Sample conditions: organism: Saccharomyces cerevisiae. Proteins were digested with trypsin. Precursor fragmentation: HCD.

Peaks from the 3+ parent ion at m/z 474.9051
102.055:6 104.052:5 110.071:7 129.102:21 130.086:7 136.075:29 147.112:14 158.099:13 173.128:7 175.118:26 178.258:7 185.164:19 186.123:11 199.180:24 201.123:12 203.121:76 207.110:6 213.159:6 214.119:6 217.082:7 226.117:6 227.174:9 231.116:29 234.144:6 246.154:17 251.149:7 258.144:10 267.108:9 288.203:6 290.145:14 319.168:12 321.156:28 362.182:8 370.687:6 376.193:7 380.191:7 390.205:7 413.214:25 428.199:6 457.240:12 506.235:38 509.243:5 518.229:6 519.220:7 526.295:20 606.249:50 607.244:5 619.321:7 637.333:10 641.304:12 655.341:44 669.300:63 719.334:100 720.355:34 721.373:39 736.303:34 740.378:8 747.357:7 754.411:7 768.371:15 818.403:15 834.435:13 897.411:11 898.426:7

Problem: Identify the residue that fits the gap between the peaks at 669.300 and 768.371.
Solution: Delta = 99.071; match: valine (V) (residue mass 99.068).

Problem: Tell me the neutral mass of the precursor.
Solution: The m/z less the proton mass (1.00728), all multiplied by 3, is 1421.693 Da.

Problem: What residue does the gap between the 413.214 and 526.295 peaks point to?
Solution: The step is 113.081; leucine or isoleucine (L/I) has residue mass 113.084 and matches it.

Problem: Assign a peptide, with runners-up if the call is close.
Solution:
#1 YRGEYVEIHEK - 99%

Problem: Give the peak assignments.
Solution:
- 669.30: b5
- 655.34: y5
- 506.24: b4
- 136.08: imm Y
- 413.21: y3
- 129.10: y1-H2O
- 526.30: y4
- 768.37: b6
- 147.11: y1
- 319.17: y5-H2O²⁺
- 641.30: a5
- 897.41: b7
- 637.33: y5-H2O
- 258.14: y2-H2O
- 362.18: int. EIH-H2O
- 380.19: int. EIH
- 110.07: imm H
- 754.41: y6
- 130.09: y1-NH3
- 102.06: imm E
- 207.11: y3²⁺

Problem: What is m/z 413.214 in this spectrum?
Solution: mz=413.214; ion=y3; description=the last 3 residues (HEK), charge 1+

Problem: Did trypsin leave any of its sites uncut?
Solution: After R2; 1 in total.